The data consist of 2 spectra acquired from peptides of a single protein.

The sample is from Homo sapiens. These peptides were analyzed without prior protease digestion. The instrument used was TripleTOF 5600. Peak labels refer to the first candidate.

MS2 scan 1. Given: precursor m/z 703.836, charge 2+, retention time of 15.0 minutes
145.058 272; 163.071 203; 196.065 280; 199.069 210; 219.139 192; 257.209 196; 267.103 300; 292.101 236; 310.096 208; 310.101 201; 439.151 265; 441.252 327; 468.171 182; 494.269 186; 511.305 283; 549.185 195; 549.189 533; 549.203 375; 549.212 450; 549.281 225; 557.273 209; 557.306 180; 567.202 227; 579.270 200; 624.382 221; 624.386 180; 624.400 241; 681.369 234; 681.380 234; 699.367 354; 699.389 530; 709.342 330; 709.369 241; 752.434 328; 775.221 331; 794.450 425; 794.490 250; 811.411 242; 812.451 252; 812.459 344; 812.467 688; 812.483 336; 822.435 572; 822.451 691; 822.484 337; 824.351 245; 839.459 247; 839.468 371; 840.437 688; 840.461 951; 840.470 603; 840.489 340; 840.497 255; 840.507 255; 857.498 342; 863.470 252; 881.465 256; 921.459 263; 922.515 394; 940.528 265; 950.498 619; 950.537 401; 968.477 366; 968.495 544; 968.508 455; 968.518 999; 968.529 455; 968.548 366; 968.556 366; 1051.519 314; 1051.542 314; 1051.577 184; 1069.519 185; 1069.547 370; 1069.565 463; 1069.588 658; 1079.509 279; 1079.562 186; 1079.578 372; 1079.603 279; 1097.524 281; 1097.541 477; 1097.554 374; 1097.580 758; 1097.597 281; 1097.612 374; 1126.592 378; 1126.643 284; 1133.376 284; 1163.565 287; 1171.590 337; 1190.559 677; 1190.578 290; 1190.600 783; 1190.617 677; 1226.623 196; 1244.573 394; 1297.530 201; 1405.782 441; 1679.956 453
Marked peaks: y2 at 163.071, y3 at 310.101, y4 at 439.151, y5 at 567.202, y11 at 1190.578, b5 at 557.273, b8 at 840.461, b9 at 968.518, b10 at 1097.554, b10^2 at 549.281, b11 at 1244.573, y2-H2O at 145.058, y3-H2O at 292.101, y5-H2O at 549.203, b2-H2O at 199.069, b7-H2O at 709.369, b8-H2O at 822.451, b9-H2O at 950.498, b10-H2O at 1079.562, a8 at 812.459, a10 at 1069.565, internal PSRGLI at 624.382
Top hit: ESPSRGLIQEM[Oxidation]SG (confidence 0.99)

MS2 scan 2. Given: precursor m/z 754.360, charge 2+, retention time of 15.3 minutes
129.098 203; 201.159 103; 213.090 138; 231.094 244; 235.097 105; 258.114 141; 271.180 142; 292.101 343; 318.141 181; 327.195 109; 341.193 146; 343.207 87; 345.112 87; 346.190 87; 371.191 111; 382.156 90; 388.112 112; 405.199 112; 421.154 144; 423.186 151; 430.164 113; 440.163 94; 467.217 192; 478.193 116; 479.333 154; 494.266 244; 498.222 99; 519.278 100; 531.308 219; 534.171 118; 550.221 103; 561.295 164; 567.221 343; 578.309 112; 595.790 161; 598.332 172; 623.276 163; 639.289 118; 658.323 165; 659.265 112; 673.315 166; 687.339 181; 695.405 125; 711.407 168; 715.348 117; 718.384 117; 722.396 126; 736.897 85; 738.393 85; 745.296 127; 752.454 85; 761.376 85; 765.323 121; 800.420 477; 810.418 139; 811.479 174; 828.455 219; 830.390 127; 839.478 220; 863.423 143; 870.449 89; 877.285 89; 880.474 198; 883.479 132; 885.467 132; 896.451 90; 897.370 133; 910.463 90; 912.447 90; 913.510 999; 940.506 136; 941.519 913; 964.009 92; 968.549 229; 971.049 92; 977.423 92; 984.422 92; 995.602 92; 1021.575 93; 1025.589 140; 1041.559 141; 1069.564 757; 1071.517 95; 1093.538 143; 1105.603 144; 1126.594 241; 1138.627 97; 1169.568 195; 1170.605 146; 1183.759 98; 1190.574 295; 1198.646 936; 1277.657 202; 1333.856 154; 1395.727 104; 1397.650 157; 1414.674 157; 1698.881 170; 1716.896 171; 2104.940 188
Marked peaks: y10 at 1093.538, y11 at 1190.574, y11^2 at 595.790, b2 at 231.094, b6 at 658.323, b7 at 715.348, b9 at 941.519, b10 at 1069.564, b12^2 at 673.315, y3-H2O at 292.101, b2-H2O at 213.090, b8-H2O at 810.418, b13-H2O at 1414.674, a7 at 687.339, a9 at 913.510, internal PSR at 341.193, internal IQE at 371.191
Top hit: TESPSRGLIQEM[Oxidation]SG (confidence 0.99)

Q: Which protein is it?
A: Semaphorin-4D (SEMA4D, Q92854).

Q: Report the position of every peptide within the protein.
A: TESPSRGLIQEMSG (535-548), ESPSRGLIQEMSG (536-548).

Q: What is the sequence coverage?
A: covered=14; length=862 residues; coverage=2%